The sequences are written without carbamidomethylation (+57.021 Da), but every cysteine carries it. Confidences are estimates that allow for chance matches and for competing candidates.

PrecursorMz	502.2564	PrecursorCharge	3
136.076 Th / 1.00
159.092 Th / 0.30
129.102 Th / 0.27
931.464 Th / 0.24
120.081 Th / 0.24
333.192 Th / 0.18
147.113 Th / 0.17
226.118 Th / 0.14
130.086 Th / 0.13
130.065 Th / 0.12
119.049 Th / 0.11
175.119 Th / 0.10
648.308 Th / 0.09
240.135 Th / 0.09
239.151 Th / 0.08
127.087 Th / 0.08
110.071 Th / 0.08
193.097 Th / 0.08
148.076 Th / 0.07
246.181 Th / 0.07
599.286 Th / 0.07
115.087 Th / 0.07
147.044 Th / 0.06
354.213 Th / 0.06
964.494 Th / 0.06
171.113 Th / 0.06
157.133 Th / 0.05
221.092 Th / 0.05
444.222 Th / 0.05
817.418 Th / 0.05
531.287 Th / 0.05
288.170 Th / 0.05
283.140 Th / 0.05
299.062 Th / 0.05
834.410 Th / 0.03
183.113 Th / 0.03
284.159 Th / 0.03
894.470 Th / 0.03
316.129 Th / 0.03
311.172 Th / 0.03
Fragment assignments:
  147.113 y1 +K
  333.192 y2 +W
  648.308 y4 +WE
  834.410 y6 +SV
  931.464 y7 +P
  221.092 b2 +YG
  129.102 y1-H2O
  130.086 y1-NH3
  444.222 y3-H2O
  193.097 a2
  226.118 internal-PQ
  283.140 internal-GPQ
  284.159 internal-PSV
  316.129 internal-WE
  354.213 internal-PQK
  136.076 immonium Y
  159.092 immonium W
Possible identities: {"YGPQKPSVWEWK": "99%"}
Elemental formula: C73H101N17O18
Protein: Uncharacterized protein (DPMN_026087, A0A9D4LSK1)
Protein positions: 51-62
Organism: Dreissena polymorpha
Observed mass: 1503.747 Da

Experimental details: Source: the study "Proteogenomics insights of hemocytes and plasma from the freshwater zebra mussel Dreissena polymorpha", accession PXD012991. The material is from Dreissena polymorpha. Proteins run briefly into SDS-PAGE, excised as a single band, trypsin digested; peptides analysed by LC-MS/MS on a Q Exactive HF. The digestion used trypsin.